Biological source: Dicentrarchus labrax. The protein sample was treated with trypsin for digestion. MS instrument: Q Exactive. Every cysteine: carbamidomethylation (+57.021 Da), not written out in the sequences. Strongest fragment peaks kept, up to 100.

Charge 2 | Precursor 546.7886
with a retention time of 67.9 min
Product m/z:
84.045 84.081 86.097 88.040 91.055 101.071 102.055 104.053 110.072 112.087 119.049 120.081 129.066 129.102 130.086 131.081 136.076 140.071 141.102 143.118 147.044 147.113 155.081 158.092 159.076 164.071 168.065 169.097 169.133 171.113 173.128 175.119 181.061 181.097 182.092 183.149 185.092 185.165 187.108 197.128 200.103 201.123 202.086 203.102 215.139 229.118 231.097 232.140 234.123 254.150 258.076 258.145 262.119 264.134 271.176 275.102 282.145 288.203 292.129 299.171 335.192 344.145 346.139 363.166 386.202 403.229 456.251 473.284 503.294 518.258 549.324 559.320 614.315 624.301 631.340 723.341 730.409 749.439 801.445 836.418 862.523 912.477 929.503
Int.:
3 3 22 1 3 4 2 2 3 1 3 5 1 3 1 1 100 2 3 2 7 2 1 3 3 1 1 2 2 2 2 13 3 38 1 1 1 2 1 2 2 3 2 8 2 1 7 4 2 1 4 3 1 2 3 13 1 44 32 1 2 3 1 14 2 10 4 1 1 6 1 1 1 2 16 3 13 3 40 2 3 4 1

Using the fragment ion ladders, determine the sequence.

Taking the precursor at m/z 546.7886 with its charge of 2+, we get a neutral mass of 1091.563 Da.

From the C-terminus, the y series, with water plus one proton (19.018) as its origin:
y1 175.119: +156.101 = R
y2 288.203: +113.084 = L/I
y3 403.229: +115.026 = D
y4 518.258: +115.029 = D
y5 631.340: +113.082 = L/I
y6 730.409: +99.069 = V
y7 801.445: +71.036 = A
y8 929.503: +128.058 = Q
What is left from the last y ion to MH+: 163.07 = Y

b series read N-terminus first; origin at a proton (1.007):
b2 292.129: +291.122 = a mass that would fit Q + Y
b3 363.166: +71.037 = A

This spectrum was matched to YQAVLDDLR, which has a computed mass of 1091.561 Da. These steps cannot tell L from I.

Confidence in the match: 0.99
Fragment annotation: 175.119 -> y1 +R, 288.203 -> y2 +L, 403.229 -> y3 +D, 518.258 -> y4 +D, 631.340 -> y5 +L, 730.409 -> y6 +V, 801.445 -> y7 +A, 929.503 -> y8 +Q, 292.129 -> b2 +YQ, 363.166 -> b3 +A, 158.092 -> y1-NH3, 271.176 -> y2-NH3, 386.202 -> y3-NH3, 614.315 -> y5-NH3, 912.477 -> y8-NH3, 456.251 -> y8-H2O++, 275.102 -> b2-NH3, 346.139 -> b3-NH3, 264.134 -> a2, 143.118 -> internal AV-CO, 171.113 -> internal AV, 200.103 -> internal QA, 201.123 -> internal LD-CO, 229.118 -> internal LD, 299.171 -> internal QAV, 344.145 -> internal LDD, 84.045 -> Q-NH3 immonium, 86.097 -> L/I immonium, 88.040 -> D immonium, 101.071 -> Q immonium, 112.087 -> R-NH3 immonium, 136.076 -> Y immonium